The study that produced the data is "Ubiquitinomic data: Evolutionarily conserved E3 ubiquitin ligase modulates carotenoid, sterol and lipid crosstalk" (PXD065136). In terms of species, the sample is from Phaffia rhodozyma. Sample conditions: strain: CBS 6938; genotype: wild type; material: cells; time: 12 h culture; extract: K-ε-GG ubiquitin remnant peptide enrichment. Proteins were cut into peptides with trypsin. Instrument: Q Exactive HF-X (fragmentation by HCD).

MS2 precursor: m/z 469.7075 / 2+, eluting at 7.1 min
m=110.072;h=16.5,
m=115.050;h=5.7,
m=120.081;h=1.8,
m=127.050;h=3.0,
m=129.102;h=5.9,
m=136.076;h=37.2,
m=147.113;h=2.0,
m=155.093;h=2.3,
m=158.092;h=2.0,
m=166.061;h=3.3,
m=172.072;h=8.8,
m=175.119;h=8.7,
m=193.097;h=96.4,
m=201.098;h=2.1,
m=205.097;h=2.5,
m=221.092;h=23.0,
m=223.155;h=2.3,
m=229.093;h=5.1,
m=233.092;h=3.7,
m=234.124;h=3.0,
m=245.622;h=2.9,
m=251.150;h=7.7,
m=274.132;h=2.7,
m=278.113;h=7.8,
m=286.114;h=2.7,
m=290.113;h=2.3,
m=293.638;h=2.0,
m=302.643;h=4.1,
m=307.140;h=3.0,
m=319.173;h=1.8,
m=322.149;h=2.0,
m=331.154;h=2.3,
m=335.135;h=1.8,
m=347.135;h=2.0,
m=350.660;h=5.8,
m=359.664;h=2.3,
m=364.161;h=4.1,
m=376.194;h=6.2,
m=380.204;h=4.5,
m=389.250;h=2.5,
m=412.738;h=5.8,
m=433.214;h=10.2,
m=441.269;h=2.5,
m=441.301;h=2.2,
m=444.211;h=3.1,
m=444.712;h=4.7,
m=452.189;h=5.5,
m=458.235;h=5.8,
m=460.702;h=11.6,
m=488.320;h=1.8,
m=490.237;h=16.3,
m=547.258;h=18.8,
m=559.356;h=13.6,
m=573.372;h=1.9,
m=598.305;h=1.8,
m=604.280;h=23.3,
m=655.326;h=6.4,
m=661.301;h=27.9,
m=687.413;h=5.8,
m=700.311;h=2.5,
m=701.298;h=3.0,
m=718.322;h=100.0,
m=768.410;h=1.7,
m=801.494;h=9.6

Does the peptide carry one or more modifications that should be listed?
No reportable modification.

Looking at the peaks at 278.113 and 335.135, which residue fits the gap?
The difference is 57.022, which corresponds to glycine (G), residue mass 57.021.

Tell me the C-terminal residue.
Arginine (R)

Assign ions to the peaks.
y(1)	175.119
y(3)	319.173
y(4)	376.194
y(5)	433.214
y(6)	490.237
y(6) 2+	245.622
y(7)	547.258
y(7) 2+	274.132
y(8)	604.280
y(8) 2+	302.643
y(9)	661.301
y(9) 2+	331.154
y(10)	718.322
y(10) 2+	359.664
b(2)	221.092
b(3)	278.113
b(4)	335.135
y(1)-NH3	158.092
y(8)-H2O 2+	293.638
y(9)-H2O 2+	322.149
y(10)-H2O	700.311
y(10)-NH3	701.298
y(10)-H2O 2+	350.660
a(2)	193.097
a(4)	307.140
p-H2O 2+	460.702
int. GG	115.050
int. GGG	172.072
int. GGGG	229.093
imm Y	136.076

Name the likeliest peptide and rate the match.
GYGGGGGGGGSR - 0.99

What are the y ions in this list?
y1, y3, y4, y5, y6, y7, y8, y9 and y10.

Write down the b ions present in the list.
b2, b3 and b4.

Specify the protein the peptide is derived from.
ATP-dependent RNA helicase DBP2-A (A0A0F7SPJ4), residues 555 to 566.